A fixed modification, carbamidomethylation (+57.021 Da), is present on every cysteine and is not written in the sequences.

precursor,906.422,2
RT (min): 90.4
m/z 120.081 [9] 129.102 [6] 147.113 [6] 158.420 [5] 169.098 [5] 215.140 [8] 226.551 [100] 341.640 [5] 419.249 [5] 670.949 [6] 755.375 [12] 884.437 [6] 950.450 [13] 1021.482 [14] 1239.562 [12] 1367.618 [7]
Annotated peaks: {"y3 +MLR": 419.25, "y7": 950.45, "y8 +A": 1021.48, "y10 +SM": 1239.56, "y11 +Q": 1367.62, "b2 +LT": 215.14}
Putative peptide: LTTEQSMACLEEMLR (highly likely, 90%)
PTMs: only the fixed ones; Theoretical neutral mass: 1810.8263 Da; Bonds covered: 6 of 14; Observed mass: 1810.829 Da; Order taken from the database: L1-T2, T3-E4, S6-M7, C9-E12, M13-R15

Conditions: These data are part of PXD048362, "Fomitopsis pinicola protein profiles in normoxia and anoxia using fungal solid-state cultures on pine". The sample was taken from Fomitopsis pinicola. The proteins had been digested by trypsin. The measurements were made on Orbitrap Exploris 480.